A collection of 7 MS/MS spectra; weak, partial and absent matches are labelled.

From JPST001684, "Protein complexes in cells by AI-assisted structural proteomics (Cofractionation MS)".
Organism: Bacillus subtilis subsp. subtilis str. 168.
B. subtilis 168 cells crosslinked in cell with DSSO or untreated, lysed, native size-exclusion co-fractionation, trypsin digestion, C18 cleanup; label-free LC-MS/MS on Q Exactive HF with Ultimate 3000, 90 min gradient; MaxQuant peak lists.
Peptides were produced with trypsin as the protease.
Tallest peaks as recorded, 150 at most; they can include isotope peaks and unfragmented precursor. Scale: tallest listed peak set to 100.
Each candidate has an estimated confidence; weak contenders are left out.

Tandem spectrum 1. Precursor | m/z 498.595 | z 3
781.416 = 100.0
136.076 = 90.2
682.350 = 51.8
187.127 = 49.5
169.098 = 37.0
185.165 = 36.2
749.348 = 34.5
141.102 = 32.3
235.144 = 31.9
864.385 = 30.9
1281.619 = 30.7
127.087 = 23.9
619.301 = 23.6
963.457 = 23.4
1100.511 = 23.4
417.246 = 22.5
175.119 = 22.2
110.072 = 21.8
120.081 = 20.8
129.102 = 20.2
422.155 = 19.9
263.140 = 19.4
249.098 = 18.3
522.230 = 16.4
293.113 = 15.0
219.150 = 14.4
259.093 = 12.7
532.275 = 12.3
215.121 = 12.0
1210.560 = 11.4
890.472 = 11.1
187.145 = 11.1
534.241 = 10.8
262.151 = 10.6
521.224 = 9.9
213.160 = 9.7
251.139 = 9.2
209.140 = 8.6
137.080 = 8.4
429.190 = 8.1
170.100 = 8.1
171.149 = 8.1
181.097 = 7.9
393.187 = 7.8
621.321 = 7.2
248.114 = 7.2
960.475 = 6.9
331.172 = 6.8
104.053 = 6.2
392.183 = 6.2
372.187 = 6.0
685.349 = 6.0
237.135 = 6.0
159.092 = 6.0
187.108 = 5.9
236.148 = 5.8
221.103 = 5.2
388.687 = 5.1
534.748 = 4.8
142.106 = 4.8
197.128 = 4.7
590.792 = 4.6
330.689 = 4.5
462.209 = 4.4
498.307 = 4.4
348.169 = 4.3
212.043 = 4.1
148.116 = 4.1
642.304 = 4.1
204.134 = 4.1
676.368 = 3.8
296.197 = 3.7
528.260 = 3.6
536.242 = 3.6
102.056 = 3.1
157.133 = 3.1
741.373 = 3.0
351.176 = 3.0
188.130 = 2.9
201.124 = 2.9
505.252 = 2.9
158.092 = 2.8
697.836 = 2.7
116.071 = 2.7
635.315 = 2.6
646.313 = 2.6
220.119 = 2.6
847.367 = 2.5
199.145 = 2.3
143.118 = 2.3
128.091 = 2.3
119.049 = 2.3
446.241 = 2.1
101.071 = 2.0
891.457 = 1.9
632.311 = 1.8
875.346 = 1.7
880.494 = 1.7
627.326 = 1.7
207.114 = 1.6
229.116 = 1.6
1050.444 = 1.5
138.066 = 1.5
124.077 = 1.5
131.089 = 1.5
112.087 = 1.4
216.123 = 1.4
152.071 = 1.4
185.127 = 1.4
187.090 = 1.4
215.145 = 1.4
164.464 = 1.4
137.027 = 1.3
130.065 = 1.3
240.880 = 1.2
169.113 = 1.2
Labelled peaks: y(1)+ 175.119, y(2)+ 262.151, y(5)++ 331.172, y(6)++ 388.687, y(10)++ 590.792, y(11)+ 1281.619, b(2)+ 213.160, y(1)-NH3+ 158.092, y(11)-H2O++ 632.311, b(3)-H2O+ 296.197, a(2)+ 185.165, immonium E 102.056, immonium R-NH3 112.087, immonium Y 136.076, immonium Y iso1 137.080
Likeliest peptide: VITLGAYN[Deamidated]RNESR - leaning
Neutral mass: 1492.763 Da

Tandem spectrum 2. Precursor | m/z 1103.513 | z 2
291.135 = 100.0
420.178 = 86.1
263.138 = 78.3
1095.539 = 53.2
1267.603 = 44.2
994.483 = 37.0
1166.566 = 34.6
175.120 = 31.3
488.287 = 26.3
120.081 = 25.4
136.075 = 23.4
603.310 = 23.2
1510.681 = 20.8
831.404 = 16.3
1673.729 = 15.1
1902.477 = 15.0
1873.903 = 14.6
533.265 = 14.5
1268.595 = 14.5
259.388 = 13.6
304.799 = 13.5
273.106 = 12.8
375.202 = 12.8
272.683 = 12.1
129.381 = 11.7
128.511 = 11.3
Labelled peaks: y(1)+ 175.120, y(3)+ 375.202, y(4)+ 488.287, y(5)+ 603.310, y(8)+ 994.483, y(9)+ 1095.539, y(10)+ 1166.566, y(11)+ 1267.603, y(13)+ 1510.681, b(2)+ 291.135, b(3)+ 420.178, b(4)+ 533.265, a(2)+ 263.138, immonium F 120.081, immonium Y 136.075
Likeliest peptide: FE[Methyl]ELYNETATYIDDLAER - fairly confident
Neutral mass: 2205.011 Da; Order not fixed by the main ion series: F1-E2, N6-E7, Y11-D13, A16-E17

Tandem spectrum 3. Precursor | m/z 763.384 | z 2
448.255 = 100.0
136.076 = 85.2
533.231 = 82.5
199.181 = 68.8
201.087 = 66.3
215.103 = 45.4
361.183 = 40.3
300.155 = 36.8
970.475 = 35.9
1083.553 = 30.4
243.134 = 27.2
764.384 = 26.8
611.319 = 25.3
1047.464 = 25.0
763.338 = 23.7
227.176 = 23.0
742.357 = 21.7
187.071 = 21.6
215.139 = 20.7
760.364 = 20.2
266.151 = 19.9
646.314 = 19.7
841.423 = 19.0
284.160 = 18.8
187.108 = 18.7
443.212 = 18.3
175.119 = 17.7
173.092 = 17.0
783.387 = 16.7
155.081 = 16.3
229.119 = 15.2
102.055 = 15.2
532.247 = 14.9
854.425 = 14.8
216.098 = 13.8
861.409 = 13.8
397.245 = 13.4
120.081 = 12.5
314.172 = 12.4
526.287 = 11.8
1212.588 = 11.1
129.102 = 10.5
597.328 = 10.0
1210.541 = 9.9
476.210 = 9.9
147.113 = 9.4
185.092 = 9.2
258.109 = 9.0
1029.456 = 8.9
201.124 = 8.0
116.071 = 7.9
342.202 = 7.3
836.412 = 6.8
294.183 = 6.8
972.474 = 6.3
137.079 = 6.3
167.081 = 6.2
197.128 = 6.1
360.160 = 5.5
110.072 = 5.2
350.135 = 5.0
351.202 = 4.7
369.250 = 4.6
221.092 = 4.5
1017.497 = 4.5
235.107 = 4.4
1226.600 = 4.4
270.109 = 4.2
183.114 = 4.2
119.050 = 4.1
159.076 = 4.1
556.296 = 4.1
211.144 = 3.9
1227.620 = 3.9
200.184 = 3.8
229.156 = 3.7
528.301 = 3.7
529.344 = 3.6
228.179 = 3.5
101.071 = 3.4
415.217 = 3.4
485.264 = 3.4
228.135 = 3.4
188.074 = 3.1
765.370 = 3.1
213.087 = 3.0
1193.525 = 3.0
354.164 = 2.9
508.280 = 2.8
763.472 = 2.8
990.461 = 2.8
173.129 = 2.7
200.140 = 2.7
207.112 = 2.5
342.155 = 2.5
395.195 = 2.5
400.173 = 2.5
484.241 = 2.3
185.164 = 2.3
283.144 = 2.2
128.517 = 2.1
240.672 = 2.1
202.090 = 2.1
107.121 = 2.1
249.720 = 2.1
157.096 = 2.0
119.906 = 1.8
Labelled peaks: y(1)+ 147.113, y(2)+ 294.183, y(3)+ 351.202, y(4)+ 448.255, y(5)+ 611.319, y(6)+ 742.357, y(7)+ 841.423, y(8)+ 970.475, y(9)+ 1083.553, y(10)+ 1226.600, b(2)+ 201.087, b(3)+ 300.155, b(4)+ 443.212, b(5)+ 556.296, y(1)-H2O+ 129.102, a(2)+ 173.092, a(4)+ 415.217, a(5)+ 528.301, internal IEV 342.202, internal EVM 360.160, immonium E 102.055, immonium F 120.081, immonium Y 136.076, immonium Y iso1 137.079, b(2)+ iso1 202.090
Likeliest peptide: AEVE[Methyl]IEVMYPGFK - leaning or AE[Methyl]VEIEVMYPGFK - doubtful
Neutral mass: 1524.753 Da

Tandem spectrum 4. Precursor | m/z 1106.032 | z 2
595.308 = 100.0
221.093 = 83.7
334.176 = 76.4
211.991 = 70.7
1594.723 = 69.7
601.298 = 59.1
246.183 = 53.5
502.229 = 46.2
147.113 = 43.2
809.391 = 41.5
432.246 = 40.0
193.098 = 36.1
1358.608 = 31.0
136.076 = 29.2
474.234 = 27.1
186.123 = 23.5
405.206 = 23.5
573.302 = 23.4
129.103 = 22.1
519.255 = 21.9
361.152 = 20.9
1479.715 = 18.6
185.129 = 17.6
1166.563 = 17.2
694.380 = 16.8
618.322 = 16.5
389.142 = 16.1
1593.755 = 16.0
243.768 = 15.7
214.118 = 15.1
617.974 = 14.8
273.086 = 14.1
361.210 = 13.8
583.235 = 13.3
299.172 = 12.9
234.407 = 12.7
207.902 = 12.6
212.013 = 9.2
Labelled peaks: y(1)+ 147.113, y(2)+ 246.183, y(3)+ 361.210, y(4)+ 432.246, y(5)+ 595.308, y(6)+ 694.380, y(7)+ 809.391, y(10)+ 1166.563, y(13)+ 1479.715, y(14)+ 1593.755, b(2)+ 221.093, b(3)+ 334.176, b(4)+ 405.206, b(5)+ 519.255, b(6)+ 618.322, y(1)-H2O+ 129.103, b(5)-NH3+ 502.229, b(6)-NH3+ 601.298, a(2)+ 193.098, internal LA 185.129, internal NV-CO 186.123, internal NV 214.118, internal LAN 299.172, immonium Y 136.076
Likeliest peptide: GYLANVNGQQDIQ[Deamidated]DVYADVK - leaning
Neutral mass: 2210.049 Da

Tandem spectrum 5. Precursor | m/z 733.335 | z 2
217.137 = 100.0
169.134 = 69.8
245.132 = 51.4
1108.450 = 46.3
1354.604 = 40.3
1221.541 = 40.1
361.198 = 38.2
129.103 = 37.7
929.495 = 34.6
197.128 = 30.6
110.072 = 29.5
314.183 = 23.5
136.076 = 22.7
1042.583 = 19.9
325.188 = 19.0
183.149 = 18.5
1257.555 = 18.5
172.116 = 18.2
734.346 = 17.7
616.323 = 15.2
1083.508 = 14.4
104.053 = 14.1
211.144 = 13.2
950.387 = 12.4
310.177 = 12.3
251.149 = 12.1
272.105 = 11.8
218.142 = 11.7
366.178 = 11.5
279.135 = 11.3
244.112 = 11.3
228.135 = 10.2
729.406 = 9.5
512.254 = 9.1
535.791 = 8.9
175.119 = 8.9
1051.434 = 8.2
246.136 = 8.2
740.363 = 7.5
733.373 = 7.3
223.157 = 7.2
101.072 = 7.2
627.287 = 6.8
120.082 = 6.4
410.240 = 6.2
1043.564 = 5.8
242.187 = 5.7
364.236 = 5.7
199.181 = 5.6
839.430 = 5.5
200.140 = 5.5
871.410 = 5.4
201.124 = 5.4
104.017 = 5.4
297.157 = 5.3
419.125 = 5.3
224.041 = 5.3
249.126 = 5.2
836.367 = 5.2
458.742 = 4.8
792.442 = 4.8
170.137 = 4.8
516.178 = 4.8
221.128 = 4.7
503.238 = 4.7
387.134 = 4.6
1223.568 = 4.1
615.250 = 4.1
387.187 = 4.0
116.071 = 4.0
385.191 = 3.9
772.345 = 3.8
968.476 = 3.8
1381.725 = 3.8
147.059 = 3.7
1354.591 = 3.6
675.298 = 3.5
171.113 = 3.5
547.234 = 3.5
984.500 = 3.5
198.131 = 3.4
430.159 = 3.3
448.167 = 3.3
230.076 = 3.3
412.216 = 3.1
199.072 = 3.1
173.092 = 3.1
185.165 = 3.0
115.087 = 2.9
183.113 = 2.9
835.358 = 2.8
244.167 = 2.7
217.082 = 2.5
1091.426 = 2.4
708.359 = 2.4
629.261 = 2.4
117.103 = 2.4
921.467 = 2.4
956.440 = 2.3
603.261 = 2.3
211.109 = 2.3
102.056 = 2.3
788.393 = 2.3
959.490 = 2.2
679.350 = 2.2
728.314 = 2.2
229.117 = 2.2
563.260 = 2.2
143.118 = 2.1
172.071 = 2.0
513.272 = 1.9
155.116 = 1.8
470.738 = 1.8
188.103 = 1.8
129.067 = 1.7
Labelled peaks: y(1)+ 175.119, y(2)+ 361.198, y(4)+ 563.260, y(6)+ 835.358, y(7)+ 950.387, y(8)+ 1051.434, y(9)+ 1108.450, y(10)+ 1221.541, b(2)+ 245.132, y(9)-NH3+ 1091.426, a(2)+ 217.137, internal IGTD 387.187, immonium E 102.056, immonium M 104.053, a(2)+ iso1 218.142, b(2)+ iso1 246.136
Likeliest peptide: MIIGTDE[Methyl]ESDWR - doubtful or MIIGTDEE[Methyl]SDWR - doubtful or MIIGTDEESD[Methyl]WR - doubtful
Neutral mass: 1464.655 Da

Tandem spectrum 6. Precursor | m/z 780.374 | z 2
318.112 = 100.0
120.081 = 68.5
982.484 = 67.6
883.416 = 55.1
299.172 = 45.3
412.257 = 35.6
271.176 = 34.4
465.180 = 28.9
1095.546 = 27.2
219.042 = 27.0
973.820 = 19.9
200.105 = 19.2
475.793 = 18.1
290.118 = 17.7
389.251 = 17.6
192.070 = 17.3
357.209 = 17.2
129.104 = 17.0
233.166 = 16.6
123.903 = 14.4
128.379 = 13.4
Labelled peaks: y(3)+ 389.251, y(7)+ 883.416, y(8)+ 982.484, b(2)+ 219.042, b(3)+ 318.112, b(4)+ 465.180, y(2)-NH3+ 271.176, a(3)+ 290.118, immonium F 120.081
Likeliest peptide: DCVFLVDTYDTLR - fairly confident
Neutral mass: 1558.733 Da

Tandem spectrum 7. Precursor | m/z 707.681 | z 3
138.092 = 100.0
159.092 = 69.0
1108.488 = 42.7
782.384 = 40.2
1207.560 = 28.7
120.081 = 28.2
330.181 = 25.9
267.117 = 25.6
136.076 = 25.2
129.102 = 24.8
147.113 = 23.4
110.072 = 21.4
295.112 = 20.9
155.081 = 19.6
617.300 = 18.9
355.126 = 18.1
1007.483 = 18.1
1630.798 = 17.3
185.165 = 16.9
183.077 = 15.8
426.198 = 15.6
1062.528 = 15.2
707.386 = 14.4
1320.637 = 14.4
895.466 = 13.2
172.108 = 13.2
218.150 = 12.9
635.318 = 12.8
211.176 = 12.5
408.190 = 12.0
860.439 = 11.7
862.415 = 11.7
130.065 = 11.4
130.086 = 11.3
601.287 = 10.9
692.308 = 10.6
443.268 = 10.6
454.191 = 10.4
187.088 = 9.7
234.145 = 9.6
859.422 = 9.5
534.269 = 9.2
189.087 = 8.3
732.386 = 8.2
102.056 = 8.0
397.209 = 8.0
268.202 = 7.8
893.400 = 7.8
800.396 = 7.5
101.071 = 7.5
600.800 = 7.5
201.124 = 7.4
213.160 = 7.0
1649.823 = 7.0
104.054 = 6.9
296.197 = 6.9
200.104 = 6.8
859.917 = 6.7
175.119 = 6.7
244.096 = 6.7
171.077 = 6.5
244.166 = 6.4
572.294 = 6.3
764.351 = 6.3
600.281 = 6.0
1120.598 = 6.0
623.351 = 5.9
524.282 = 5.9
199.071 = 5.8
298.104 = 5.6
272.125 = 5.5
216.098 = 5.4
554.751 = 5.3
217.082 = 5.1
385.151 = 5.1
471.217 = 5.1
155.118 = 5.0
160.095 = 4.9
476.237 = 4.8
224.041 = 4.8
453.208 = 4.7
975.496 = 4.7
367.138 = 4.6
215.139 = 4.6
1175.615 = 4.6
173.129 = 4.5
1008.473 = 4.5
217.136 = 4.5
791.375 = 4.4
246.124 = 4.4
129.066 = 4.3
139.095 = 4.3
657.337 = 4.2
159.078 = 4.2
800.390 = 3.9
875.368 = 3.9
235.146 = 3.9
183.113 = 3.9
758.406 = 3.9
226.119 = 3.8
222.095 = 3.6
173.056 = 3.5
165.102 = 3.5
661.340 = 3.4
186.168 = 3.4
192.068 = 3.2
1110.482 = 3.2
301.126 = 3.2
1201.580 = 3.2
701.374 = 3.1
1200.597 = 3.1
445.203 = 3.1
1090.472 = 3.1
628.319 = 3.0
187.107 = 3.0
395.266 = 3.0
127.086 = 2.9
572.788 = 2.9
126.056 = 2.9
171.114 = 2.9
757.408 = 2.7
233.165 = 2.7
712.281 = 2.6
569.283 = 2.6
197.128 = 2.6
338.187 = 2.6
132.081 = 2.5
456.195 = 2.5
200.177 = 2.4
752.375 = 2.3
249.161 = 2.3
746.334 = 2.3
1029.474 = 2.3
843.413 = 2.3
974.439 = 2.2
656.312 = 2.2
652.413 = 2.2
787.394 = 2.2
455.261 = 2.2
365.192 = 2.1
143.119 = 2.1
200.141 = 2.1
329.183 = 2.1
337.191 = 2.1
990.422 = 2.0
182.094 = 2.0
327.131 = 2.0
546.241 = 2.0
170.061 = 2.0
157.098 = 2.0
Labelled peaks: -
Likeliest peptide: no reliable match
Neutral mass: 2120.021 Da